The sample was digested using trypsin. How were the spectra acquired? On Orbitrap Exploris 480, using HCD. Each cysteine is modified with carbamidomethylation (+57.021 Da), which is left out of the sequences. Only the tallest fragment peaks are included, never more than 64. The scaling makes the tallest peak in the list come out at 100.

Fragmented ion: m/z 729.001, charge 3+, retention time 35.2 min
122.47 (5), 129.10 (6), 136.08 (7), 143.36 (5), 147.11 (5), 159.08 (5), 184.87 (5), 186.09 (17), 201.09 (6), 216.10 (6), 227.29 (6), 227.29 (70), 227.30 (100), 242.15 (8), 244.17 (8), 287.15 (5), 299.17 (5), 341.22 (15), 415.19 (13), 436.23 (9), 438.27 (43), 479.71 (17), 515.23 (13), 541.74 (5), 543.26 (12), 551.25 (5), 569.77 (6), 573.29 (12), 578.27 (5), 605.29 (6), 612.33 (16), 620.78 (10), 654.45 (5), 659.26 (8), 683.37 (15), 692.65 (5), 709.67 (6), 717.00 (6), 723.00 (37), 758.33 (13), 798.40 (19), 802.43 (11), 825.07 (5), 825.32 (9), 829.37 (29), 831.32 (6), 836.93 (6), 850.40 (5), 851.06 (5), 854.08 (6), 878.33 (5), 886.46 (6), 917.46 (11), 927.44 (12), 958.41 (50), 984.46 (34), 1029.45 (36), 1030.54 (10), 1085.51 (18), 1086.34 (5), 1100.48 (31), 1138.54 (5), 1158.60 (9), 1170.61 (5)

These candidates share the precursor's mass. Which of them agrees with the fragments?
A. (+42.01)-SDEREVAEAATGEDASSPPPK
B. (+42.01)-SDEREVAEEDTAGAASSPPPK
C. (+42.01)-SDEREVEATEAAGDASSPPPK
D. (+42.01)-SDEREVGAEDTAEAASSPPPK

Pick A, (+42.01)-SDEREVAEAATGEDASSPPPK. Tally of matched b and y ions: 20 for A, 12 for B, 11 for C and 8 for D.

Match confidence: 99%
Peaks accounted for: 129.10 [y1-H2O]; 147.11 [y1]; 159.08 [TG internal]; 201.09 [AE internal]; 244.17 [y2]; 341.22 [y3]; 415.19 [b7(2+)]; 438.27 [y4]; 479.71 [b8(2+)]; 515.23 [b9(2+)]; 541.74 [b10-H2O(2+)]; 543.26 [y11(2+)]; 569.77 [y12-H2O(2+)]; 605.29 [y13-H2O(2+)]; 612.33 [y6]; 620.78 [b12-H2O(2+)]; 659.26 [b5]; 683.37 [y7]; 723.00 [p-H2O(3+)]; 758.33 [b6]; 798.40 [y8]; 829.37 [b7]; 927.44 [y9]; 958.41 [b8]; 984.46 [y10]; 1029.45 [b9]; 1085.51 [y11]; 1100.48 [b10]; 1138.54 [y12-H2O]